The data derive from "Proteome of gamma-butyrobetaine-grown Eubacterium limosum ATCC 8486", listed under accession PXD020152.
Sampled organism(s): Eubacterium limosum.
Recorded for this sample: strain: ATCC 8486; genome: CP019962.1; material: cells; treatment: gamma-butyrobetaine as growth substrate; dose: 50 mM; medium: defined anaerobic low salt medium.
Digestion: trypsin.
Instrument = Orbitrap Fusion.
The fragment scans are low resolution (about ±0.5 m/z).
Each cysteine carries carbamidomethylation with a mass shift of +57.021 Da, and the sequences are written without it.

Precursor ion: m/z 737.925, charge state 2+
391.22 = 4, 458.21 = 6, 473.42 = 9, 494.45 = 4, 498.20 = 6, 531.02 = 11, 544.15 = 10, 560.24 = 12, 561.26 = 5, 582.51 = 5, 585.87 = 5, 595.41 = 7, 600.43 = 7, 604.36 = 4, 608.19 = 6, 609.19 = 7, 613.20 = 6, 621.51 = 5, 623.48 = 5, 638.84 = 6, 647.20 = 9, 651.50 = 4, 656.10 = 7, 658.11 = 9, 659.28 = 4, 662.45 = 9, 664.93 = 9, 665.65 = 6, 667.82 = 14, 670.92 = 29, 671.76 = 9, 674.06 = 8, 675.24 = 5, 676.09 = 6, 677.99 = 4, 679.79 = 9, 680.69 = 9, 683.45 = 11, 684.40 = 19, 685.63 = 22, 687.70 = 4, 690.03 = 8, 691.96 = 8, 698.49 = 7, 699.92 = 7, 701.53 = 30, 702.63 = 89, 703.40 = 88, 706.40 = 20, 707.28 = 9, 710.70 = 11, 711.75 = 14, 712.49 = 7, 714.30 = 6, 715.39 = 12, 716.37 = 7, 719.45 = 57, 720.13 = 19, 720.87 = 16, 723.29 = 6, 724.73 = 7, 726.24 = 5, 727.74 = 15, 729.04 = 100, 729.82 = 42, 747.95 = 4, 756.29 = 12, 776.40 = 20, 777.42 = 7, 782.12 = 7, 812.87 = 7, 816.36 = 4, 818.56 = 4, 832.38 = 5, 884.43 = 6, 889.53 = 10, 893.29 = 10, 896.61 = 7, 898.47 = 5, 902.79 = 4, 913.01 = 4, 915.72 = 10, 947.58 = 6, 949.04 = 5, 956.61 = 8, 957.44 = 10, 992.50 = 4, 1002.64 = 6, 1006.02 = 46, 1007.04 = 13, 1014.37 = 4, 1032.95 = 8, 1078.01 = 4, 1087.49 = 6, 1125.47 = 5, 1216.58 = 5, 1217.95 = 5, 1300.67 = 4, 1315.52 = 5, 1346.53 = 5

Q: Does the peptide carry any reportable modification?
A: No, nothing to report.

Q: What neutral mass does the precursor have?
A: Take the m/z, subtract 1.00728, multiply what remains by 2, and you get 1473.835 Da.

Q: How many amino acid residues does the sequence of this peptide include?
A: Length: 13 residues.

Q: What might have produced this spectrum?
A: KALCLITDSGLKR, very high

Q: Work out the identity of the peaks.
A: 473.42 is y4+ | 560.24 is y5+ | 776.40 is y7+ | 889.53 is y8+ | 674.06 is y12++ | 915.72 is b8+ | 1300.67 is b12+ | 898.47 is b8-NH3+ | 729.04 is precursor-H2O++ | 561.26 is y5+ iso1 | 777.42 is y7+ iso1

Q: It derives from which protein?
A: Glycerol dehydrogenase (PTZ04_04905, A0ABT5UKZ9), residues 31 to 43 (shared; other genes: 1).

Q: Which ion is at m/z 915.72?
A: The m/z 915.72 peak is b8+, meaning the first 8 residues (KALCLITD), charge 1+.

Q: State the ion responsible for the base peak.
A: Identity of m/z 729.04: precursor-H2O++ - the whole peptide after loss of water.